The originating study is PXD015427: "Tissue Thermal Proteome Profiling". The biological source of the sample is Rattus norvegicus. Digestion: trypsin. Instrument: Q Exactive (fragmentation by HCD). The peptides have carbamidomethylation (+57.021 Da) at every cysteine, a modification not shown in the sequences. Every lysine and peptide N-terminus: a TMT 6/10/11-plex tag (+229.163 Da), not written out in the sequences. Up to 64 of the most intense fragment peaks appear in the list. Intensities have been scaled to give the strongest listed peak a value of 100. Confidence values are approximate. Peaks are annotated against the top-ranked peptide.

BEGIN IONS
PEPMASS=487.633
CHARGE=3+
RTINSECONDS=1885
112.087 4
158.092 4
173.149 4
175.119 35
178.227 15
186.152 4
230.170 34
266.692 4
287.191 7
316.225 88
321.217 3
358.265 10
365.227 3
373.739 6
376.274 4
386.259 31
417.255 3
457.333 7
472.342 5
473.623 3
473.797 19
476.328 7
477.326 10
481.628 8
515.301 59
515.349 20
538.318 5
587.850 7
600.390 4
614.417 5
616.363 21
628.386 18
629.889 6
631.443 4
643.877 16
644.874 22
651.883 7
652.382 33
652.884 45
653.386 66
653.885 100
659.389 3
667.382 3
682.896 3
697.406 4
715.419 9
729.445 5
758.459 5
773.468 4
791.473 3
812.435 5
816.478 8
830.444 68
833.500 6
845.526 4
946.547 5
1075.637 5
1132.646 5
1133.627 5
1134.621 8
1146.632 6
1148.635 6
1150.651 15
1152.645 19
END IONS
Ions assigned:
316.225 y3²⁺
830.444 b6
515.301 b3
175.119 y1
230.170 whole tag
386.259 b2
515.349 y2-NH3
473.797 y6²⁺
628.386 b4
358.265 a2
715.419 b5
481.628 precursor-H2O³⁺
816.478 y5-NH3
457.333 int. VK
287.191 b1
587.850 y8²⁺
833.500 y5
373.739 y4²⁺
1075.637 y7
812.435 b6-H2O
538.318 y7²⁺
614.417 y3-NH3
729.445 y4-NH3
112.087 imm(R-NH3)
631.443 y3
266.692 y2²⁺
600.390 a4
697.406 b5-H2O
158.092 y1-NH3
659.389 int. SDVK
365.227 y4-NH3²⁺
417.255 y5²⁺
Peptide call: GVELSDVKR (prob. 99%)
Elemental formula: C58[13C]8H115N15[15N]2O19
Monoisotopic mass: 1459.8764 Da
Intensity explained: 52%
Backbone bonds with an ion: 8 of 8
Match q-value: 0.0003
Protein: Complement component C9 (C9, Q62930)
Residues: 373-381
Species: Rattus norvegicus
Measured neutral mass: 1459.877 Da